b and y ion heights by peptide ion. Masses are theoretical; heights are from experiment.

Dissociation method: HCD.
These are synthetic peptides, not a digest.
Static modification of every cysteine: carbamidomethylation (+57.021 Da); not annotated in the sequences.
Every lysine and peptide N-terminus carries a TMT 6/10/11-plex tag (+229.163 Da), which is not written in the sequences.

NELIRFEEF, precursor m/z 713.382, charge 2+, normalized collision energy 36
[166.0863] 210 y1 / [295.1288] 70 y2 / [344.2131] 240 b1 / [428.2661] 390 b5 2+ / [473.2557] 549 b2 / [501.8003] 100 b6 2+ / [566.3217] 639 b7 2+ / [586.3398] 999 b3 / [630.8429] 539 b8 2+ / [699.4238] 619 b4 /
[727.3409] 170 y5 / [840.4250] 140 y6 / [953.5091] 390 y7 / [1082.5516] 290 y8

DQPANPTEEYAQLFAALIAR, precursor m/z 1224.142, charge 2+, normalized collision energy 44
[175.1190] 220 y1 / [246.1561] 60 y2 / [345.1971] 999 b1 / [359.2401] 50 y3 / [472.3242] 50 y4 / [473.2557] 599 b2 / [543.3613] 60 y5 / [570.3085] 200 b3 / [614.3984] 70 y6 / [641.3456] 210 b4 /
[755.3885] 460 b5 / [761.4669] 80 y7 / [852.4413] 10 b6 / [874.5509] 70 y8 / [953.4890] 40 b7 / [1002.6095] 60 y9 / [1073.6466] 80 y10 / [1082.5316] 50 b8 / [1211.5742] 90 b9 / [1236.7100] 120 y11 /
[1365.7526] 80 y12 / [1374.6375] 20 b10 / [1445.6746] 20 b11 / [1494.7952] 40 y13 / [1573.7332] 10 b12 / [1595.8428] 20 y14 / [1692.8955] 120 y15 / [1806.9385] 10 y16 / [1975.0283] 30 y18

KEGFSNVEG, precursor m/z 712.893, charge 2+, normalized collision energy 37
[205.0819] 10 y2 / [460.7839] 80 b4 2+ / [504.2999] 170 b5 2+ / [561.3214] 999 b6 2+ / [587.4281] 30 b1 / [610.8556] 260 b7 2+ / [675.3769] 240 b8 2+ / [716.4707] 20 b2 / [773.4922] 10 b3 / [920.5605] 20 b4 /
[1007.5926] 20 b5 / [1121.6355] 60 b6

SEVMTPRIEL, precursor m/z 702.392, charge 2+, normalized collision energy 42
[132.1019] 70 y1 / [261.1445] 60 y2 / [317.2022] 330 b1 / [374.2286] 20 y3 / [446.2448] 919 b2 / [515.7812] 450 b7 2+ / [530.3297] 50 y4 / [545.3132] 979 b3 / [572.3233] 30 b8 2+ / [627.3824] 350 y5 /
[636.8446] 100 b9 2+ / [676.3537] 999 b4 / [728.4301] 80 y6 / [777.4014] 689 b5 / [859.4706] 130 y7 / [874.4542] 40 b6 / [958.5390] 240 y8 / [1087.5817] 100 y9

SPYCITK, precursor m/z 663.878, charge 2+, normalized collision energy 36
[317.2022] 779 b1 / [375.7227] 10 y4 2+ / [376.2757] 350 y1 / [477.3234] 470 y2 / [505.7808] 110 y6 2+ / [577.3184] 100 b3 / [590.4075] 250 y3 / [737.3490] 210 b4 / [750.4381] 330 y4 / [850.4330] 150 b5 /
[913.5015] 120 y5 / [951.4807] 110 b6 / [1010.5542] 999 y6

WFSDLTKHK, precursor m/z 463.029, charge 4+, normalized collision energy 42
[257.1710] 430 y2 2+ / [290.8690] 70 y3 3+ / [324.5516] 40 y4 3+ / [362.2463] 30 y5 3+ / [376.2757] 999 y1 / [416.2495] 639 b1 / [435.7999] 480 y3 2+ / [486.3238] 569 y4 2+ / [513.3347] 579 y2 / [542.8658] 160 y5 2+ /
[563.3179] 380 b2 / [600.3793] 80 y6 2+ / [643.8953] 50 y7 2+ / [650.3500] 150 b3 / [668.8869] 40 b7 2+ / [717.4294] 30 y8 2+ / [765.3769] 929 b4 / [878.4610] 40 b5 / [979.5087] 20 b6

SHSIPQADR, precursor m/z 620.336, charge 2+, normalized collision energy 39
[175.1190] 999 y1 / [317.2022] 310 b1 / [440.2479] 70 b6 2+ / [454.2611] 200 b2 / [541.2932] 709 b3 / [586.2944] 529 y5 / [654.3773] 599 b4 / [699.3784] 90 y6 / [786.4105] 190 y7 / [923.4694] 140 y8 /
[1065.5526] 140 b8

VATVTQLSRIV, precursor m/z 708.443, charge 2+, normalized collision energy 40
[118.0863] 10 y1 / [231.1703] 280 y2 / [329.2386] 999 b1 / [387.2714] 100 y3 / [400.2757] 569 b2 / [458.2847] 70 y8 2+ / [474.3035] 130 y4 / [501.3234] 649 b3 / [544.3271] 20 y10 2+ / [587.3875] 120 y5 /
[593.3613] 559 b9 2+ / [600.3918] 659 b4 / [649.9033] 90 b10 2+ / [701.4395] 360 b5 / [715.4461] 100 y6 / [816.4938] 220 y7 / [829.4981] 500 b6 / [915.5622] 130 y8 / [942.5822] 130 b7 / [1016.6099] 190 y9 /
[1029.6141] 90 b8 / [1087.6470] 629 y10

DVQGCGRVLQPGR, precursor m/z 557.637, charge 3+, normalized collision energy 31
[175.1190] 500 y1 / [329.1932] 333 y3 / [345.1971] 333 b1 / [457.2518] 166 y4 / [501.7531] 333 b7 2+ / [551.2872] 166 b8 2+ / [570.3358] 333 y5 / [572.3242] 166 b3 / [607.8293] 166 b9 2+ / [663.8566] 666 y12 2+ /
[669.4042] 333 y6 / [671.8586] 999 b10 2+ / [748.8957] 666 b12 2+

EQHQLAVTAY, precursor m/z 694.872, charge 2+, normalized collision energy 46
[182.0812] 90 y1 / [253.1183] 30 y2 / [359.2128] 300 b1 / [433.2401] 90 b5 2+ / [468.7587] 20 b6 2+ / [487.2714] 999 b2 / [624.3303] 989 b3 / [752.3889] 180 b4 / [865.4730] 40 b5 / [936.5101] 20 b6

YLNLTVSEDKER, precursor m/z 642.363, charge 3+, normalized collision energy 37
[175.1190] 949 y1 / [304.1616] 70 y2 / [331.2133] 879 y3 2+ / [388.7268] 290 y4 2+ / [393.2336] 609 b1 / [453.2481] 40 y5 2+ / [496.7641] 110 y6 2+ / [506.3176] 460 b2 / [546.2983] 80 y7 2+ / [596.8222] 100 y8 2+ /
[620.3605] 999 b3 / [653.3642] 100 y9 2+ / [661.4194] 230 y3 / [710.3857] 210 y10 2+ / [733.4446] 460 b4 / [766.9277] 280 y11 2+ / [776.4464] 130 y4 / [811.4637] 30 b10 2+ / [834.4922] 380 b5 / [875.9850] 410 b11 2+ /
[905.4890] 60 y5 / [992.5210] 330 y6 / [1020.5927] 50 b7 / [1091.5895] 160 y7 / [1149.6353] 70 b8 / [1192.6371] 190 y8 / [1264.6622] 130 b9 / [1305.7212] 70 y9 / [1419.7640] 70 y10